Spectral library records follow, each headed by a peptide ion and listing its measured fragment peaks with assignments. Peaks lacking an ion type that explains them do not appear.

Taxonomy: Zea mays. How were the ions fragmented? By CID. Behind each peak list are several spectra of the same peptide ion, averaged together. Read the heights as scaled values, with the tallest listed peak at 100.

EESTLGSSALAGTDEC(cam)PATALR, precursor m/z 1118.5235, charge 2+
(429.158, 35) <b4-H2O>;(532.255, 43) <a5>;(542.238, 42) <b5-H2O>;(560.249, 50) <b5>;(599.260, 25) <b6-H2O>;(628.364, 100) <y6>;(788.401, 57) <y7>;(791.334, 55) <b8>;(844.357, 41) <b9-H2O>;(862.368, 40) <b9>;
(917.438, 25) <y8>;(957.440, 43) <b10-H2O>;(975.452, 60) <b10>;(989.459, 20) <y20 2+>;(1028.479, 40) <b11-H2O>;(1032.469, 19) <y9>;(1046.487, 81) <b11>;(1103.499, 16) <b12>;(1109.500, 47) <precursor-H2O 2+>;(1110.007, 70) <precursor-NH3 2+>;
(1261.573, 91) <y12>;(1374.661, 32) <y13>
Match confidence: firm, 99%

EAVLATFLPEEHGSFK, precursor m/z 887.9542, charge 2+
(300.150, 20) <b3>;(385.239, 7) <a4>;(395.222, 7) <b4-H2O>;(413.234, 22) <b4>;(438.228, 6) <y4>;(456.276, 11) <a5>;(484.270, 14) <b5>;(567.304, 19) <b6-H2O>;(575.287, 12) <y5>;(585.316, 12) <b6>;
(714.372, 23) <b7-H2O>;(732.387, 16) <b7>;(738.371, 17) <y13 2+>;(787.902, 13) <y14 2+>;(827.454, 10) <b8-H2O>;(845.465, 12) <b8>;(878.933, 21) <precursor-H2O 2+>;(930.418, 100) <y8>;(1043.503, 26) <y9>;(1190.568, 17) <y10>;
(1291.617, 17) <y11>;(1362.660, 11) <y12>
Match confidence: firm, 99%

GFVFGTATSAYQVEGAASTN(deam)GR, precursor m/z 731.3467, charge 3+
(232.137, 19) <y2>;(304.163, 17) <b3>;(347.161, 15) <y3>;(448.209, 13) <y4>;(535.238, 49) <y5>;(606.276, 55) <y6>;(609.291, 17) <b6>;(677.315, 25) <y7>;(734.333, 100) <y8>;(850.394, 15) <b9-H2O>;
(862.374, 10) <y18-H2O 2+>;(863.373, 84) <y9>;(921.433, 16) <b10-H2O>;(939.449, 8) <b10>;(962.441, 42) <y10>;(1084.509, 11) <b11-H2O>;(1090.499, 12) <y11>;(1230.573, 11) <b12>;(1231.559, 8) <b12 iso1>;(1253.556, 8) <y12>
Match confidence: firm, 99%

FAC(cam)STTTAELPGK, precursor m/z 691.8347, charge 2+
(301.181, 78) <y3>;(379.136, 43) <b3>;(414.263, 30) <y4>;(543.305, 19) <y5>;(549.203, 16) <b5-H2O>;(582.774, 51) <y11 2+>;(614.342, 43) <y6>;(682.823, 22) <precursor-H2O 2+>;(715.389, 61) <y7>;(751.289, 25) <b7-H2O>;
(816.435, 86) <y8>;(917.480, 76) <y9>;(951.377, 15) <b9-H2O>;(969.380, 17) <b9>;(1004.512, 100) <y10>;(1082.463, 11) <b10>;(1164.542, 46) <y11>;(1235.574, 14) <y12>
Match confidence: firm, 99%

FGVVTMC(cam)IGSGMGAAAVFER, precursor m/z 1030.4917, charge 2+
(304.157, 41) <b3>;(451.222, 69) <y3>;(452.219, 27) <y3 iso1>;(550.298, 71) <y4>;(692.361, 86) <y6>;(713.314, 43) <y14 2+>;(763.413, 42) <y7>;(764.406, 40) <y7 iso1>;(777.326, 51) <b7-H2O>;(820.420, 100) <y8>;
(878.912, 30) <y17 2+>;(890.435, 40) <b8-H2O>;(908.421, 41) <b8>;(919.435, 28) <y18-H2O 2+>;(965.456, 41) <b9>;(1008.483, 48) <y10>;(1034.457, 31) <b10-H2O>;(1095.526, 64) <y11>;(1152.531, 89) <y12>;(1240.534, 53) <b12>;
(1265.604, 49) <y13>;(1425.634, 69) <y14>
Match confidence: firm, 99%